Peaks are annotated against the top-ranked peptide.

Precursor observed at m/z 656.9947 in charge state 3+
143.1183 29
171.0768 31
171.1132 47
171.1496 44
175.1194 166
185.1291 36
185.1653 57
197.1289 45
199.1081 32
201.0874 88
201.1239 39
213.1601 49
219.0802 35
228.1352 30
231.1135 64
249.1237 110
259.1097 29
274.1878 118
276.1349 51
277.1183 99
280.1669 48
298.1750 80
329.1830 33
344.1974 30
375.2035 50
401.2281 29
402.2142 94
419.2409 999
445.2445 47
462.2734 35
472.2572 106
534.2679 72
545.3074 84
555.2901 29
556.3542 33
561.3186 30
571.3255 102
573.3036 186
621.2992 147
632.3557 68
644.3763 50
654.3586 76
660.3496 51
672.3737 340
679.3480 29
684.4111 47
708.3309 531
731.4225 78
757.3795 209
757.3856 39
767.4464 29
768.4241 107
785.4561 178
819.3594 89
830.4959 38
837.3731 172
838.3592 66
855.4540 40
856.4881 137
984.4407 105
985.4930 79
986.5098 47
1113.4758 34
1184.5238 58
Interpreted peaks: 175.1194 -> y1 | 419.2409 -> y3 | 534.2679 -> y4 | 621.2992 -> y5 | 708.3309 -> y6 | 837.3731 -> y7 | 984.4407 -> y8 | 1113.4758 -> y9 | 1184.5238 -> y10 | 199.1081 -> b2 | 298.1750 -> b3 | 445.2445 -> b4 | 573.3036 -> b5 | 672.3737 -> b6 | 785.4561 -> b7 | 856.4881 -> b8 | 401.2281 -> y3-H2O | 402.2142 -> y3-NH3 | 819.3594 -> y7-H2O | 280.1669 -> b3-H2O | 555.2901 -> b5-H2O | 654.3586 -> b6-H2O | 767.4464 -> b7-H2O | 768.4241 -> b7-NH3 | 171.1132 -> a2 | 545.3074 -> a5 | 644.3763 -> a6 | 185.1291 -> internal-LA | 185.1653 -> internal-VL-CO | 197.1289 -> internal-PV | 201.0874 -> internal-AE | 213.1601 -> internal-VL | 228.1352 -> internal-QV | 249.1237 -> internal-EF-CO | 259.1097 -> internal-EF-H2O | 276.1349 -> internal-FQ | 277.1183 -> internal-EF | 344.1974 -> internal-PVF | 375.2035 -> internal-VFQ | 472.2572 -> internal-PVFQ | 571.3255 -> internal-PVFQV | 684.4111 -> internal-PVFQVL
ID: TPVFQVLAEFESSDPFR, 0.99
PTMs: none
Molecular formula: C91H133N21O28
Theoretical neutral mass: 1967.9629 Da
Precursor error: -0.3 ppm
Bonds covered: 14 of 16
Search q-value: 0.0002
From protein: Linear gramicidin synthase subunit B (lgrB1, A0ABY3YSQ8)
Position in protein: 1316-1332
Organism: Streptomyces rimosus
Measured neutral mass: 1967.962 Da

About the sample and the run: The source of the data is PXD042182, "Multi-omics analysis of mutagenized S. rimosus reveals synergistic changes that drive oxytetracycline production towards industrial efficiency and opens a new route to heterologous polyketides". The sample was prepared from Streptomyces rimosus subsp. rimosus. Conditions of this sample: material: cells. The sample was digested using trypsin. Measurements were performed with Q Exactive HF as the instrument. Multiply charged fragments may be listed at their singly charged m/z, since the data were charge-deconvoluted.